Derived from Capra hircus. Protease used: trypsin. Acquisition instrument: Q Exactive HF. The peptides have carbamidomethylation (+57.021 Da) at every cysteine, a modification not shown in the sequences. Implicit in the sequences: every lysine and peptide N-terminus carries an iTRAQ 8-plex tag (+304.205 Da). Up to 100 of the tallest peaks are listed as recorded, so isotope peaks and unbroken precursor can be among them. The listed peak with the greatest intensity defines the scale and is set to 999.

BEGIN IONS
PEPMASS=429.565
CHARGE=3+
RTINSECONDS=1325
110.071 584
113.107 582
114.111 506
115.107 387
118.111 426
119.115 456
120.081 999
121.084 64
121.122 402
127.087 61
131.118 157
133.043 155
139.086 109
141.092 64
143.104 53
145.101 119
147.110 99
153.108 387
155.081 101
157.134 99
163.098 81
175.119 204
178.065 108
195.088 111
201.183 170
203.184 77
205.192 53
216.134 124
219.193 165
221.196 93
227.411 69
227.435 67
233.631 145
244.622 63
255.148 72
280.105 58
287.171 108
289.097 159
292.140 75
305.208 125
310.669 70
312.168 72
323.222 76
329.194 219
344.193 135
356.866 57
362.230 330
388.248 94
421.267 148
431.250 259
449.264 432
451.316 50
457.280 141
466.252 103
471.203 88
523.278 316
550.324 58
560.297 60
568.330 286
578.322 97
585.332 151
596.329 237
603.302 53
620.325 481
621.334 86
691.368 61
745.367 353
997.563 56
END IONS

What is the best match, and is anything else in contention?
{"GSFAPGHGPR": "almost certain, 99%"}

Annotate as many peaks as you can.
- 175.119: y1+
- 329.194: y3+
- 466.252: y4+
- 233.631: y4++
- 523.278: y5+
- 620.325: y6+
- 310.669: y6++
- 691.368: y7+
- 362.230: b1+
- 449.264: b2+
- 596.329: b3+
- 255.148: y2-NH3+
- 312.168: y3-NH3+
- 603.302: y6-NH3+
- 431.250: b2-H2O+
- 578.322: b3-H2O+
- 421.267: a2+
- 568.330: a3+
- 127.087: int PG-CO
- 155.081: int PG
- 195.088: int GH
- 292.140: int PGH
- 110.071: imm H
- 113.107: reporter
- 114.111: reporter
- 115.107: reporter
- 118.111: reporter
- 119.115: reporter
- 121.122: reporter